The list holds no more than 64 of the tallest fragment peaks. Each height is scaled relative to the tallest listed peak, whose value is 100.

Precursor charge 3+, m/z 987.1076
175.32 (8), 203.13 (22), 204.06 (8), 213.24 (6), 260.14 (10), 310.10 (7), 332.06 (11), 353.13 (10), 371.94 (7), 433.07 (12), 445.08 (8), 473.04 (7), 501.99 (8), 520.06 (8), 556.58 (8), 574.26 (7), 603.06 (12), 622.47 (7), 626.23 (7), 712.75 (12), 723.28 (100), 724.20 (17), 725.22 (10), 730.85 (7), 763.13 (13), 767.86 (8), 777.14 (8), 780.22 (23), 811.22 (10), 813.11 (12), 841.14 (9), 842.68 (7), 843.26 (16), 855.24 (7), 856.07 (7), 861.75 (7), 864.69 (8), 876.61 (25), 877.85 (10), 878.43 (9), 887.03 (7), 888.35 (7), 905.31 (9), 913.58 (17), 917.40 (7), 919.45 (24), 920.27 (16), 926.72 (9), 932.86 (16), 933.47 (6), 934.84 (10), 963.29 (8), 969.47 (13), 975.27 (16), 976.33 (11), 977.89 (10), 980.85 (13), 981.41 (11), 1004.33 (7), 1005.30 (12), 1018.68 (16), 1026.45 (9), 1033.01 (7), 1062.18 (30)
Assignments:
260.14,y2+ +LK
1004.33,y8+
864.69,y14++
932.86,y15++ +H
622.47,y15+++
843.26,y22+++
203.13,b2+ +AM
332.06,b3+ +E
433.07,b4+ +T
520.06,b5+ +S
878.43,b16++
934.84,b17++ +I
888.35,y7-NH3+
969.47,b18-H2O++
603.06,y10++ or b6-H2O+
905.31,y7+ or b9-H2O+
Candidate sequences:
- AMETSTQSSGDHQEQ(deam)HISVQEMQELK	30%
- AMETSTQSSGDHQ(deam)EQHISVQEMQELK	30%
- AMETSTQ(deam)SSGDHQEQHISVQEMQELK	15%
- AMETSTQSSGDHQEQHISVQ(deam)EMQELK	10%
These differ only in where the modification sits.
From protein: Nucleoprotein TPR (Tpr, F6ZDS4); Neutral mass: 2958.301 Da

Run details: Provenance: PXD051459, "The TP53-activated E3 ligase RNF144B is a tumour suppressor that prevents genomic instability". The sample derives from Mus musculus. The study asks which proteins the TP53 target E3 ubiquitin ligase RNF144B controls during suppression of transformation. Oncogene-expressing (E1A and HRas G12V) mouse embryonic fibroblasts carrying a control shRNA against Renilla luciferase or an shRNA against Rnf144b were compared by label-free steady-state proteomics in three biological replicates each. The sample: material: oncogene-expressing (E1A, HRas G12V) mouse embryonic fibroblasts; genotype: Rnf144b knockdown (shRNA); medium: DMEM with 10% FBS. Protein digestion was performed with trypsin. For these measurements the instrument was Orbitrap Eclipse and fragmentation was done by HCD. Expect fragment mass errors of up to 0.5 m/z.